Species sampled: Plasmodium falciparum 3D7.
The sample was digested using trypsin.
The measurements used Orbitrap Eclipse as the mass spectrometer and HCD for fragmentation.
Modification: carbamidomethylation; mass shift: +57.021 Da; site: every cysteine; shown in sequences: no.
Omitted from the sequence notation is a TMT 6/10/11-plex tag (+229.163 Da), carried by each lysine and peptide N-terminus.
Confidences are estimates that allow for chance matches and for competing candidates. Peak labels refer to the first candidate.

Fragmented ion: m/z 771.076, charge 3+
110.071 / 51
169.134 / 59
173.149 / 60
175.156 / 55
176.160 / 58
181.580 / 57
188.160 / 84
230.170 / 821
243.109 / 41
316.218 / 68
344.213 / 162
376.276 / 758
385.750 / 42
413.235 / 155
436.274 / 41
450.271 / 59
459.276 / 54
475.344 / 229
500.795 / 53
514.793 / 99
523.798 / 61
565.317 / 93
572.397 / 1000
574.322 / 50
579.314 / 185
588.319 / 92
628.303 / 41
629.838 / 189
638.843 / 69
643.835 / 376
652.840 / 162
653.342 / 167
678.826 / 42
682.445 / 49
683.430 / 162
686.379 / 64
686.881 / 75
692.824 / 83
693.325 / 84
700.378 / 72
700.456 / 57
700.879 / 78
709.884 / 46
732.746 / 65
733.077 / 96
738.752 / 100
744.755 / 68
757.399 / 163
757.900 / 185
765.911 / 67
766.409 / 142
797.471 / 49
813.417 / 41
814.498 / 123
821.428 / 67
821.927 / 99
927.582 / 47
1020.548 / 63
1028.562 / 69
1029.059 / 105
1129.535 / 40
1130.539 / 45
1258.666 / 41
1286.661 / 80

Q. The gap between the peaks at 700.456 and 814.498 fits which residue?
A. Gap of 114.042 observed, consistent with residue mass 114.043 for asparagine (N).

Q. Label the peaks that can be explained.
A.
376.276 → y1
475.344 → y2
572.397 → y3
700.456 → y4
814.498 → y5
927.582 → y6
344.213 → b1
628.303 → b6++
692.824 → b7++
682.445 → y4-H2O
683.430 → y4-NH3
797.471 → y5-NH3
413.235 → b2-H3PO4
385.750 → b3-H3PO4++
450.271 → b4-H3PO4++
514.793 → b5-H3PO4++
579.314 → b6-H3PO4++
1286.661 → b7-H3PO4
643.835 → b7-H3PO4++
700.378 → b8-H3PO4++
757.399 → b9-H3PO4++
821.428 → b10-H3PO4++
316.218 → a1
243.109 → int. NQ
230.170 → tag ion
693.325 → b7++ isotope
700.879 → b8-H3PO4++ isotope
757.900 → b9-H3PO4++ isotope
821.927 → b10-H3PO4++ isotope

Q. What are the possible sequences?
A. {"NS(ph)KEEEEINQPVK": "near certain, 99%"}

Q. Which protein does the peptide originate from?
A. Uncharacterized protein (PF3D7_0821400, Q8IB48), residues 18 to 30.

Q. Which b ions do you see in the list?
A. b1, b6 and b7.

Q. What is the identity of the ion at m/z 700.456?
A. Peak at m/z 700.456, assigned y4: the last 4 residues (QPVK), charge 1+.

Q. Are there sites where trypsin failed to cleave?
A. After K3; 1 in total.